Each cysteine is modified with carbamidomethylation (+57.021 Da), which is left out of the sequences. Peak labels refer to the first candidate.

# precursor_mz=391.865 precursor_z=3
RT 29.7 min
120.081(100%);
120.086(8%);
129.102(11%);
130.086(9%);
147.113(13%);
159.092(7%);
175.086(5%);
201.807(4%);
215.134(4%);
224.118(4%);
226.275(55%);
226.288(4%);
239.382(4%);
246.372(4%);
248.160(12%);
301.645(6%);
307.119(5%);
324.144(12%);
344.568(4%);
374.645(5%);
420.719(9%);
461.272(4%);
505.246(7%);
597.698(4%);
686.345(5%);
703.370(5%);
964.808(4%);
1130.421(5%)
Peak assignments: 120.081 [imm F], 129.102 [y1-H2O], 130.086 [y1-NH3], 147.113 [y1], 159.092 [imm W], 248.160 [y2], 324.144 [int. WH], 420.719 [y7++], 461.272 [y4], 505.246 [y8-NH3++], 686.345 [y6-NH3], 703.370 [y6]
Rank 1: FWHNQNVTK
Match probability: 99%
Matched intensity: 62%
Cleavages seen: 5 of 8
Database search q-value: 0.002
Source protein: Small ribosomal subunit protein uS3c (rps3, Q08365)
Position in protein: 312-320
Taxon: Chlamydomonas reinhardtii
Neutral mass: 1172.573 Da

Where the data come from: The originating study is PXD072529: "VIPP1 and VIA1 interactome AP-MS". The study covers Synechocystis sp. PCC 6803 and Chlamydomonas reinhardtii. The sample: extract: co-immunoprecipitation eluate, in-gel trypsin digest. Protein cleavage by trypsin. Ions fragmented via HCD.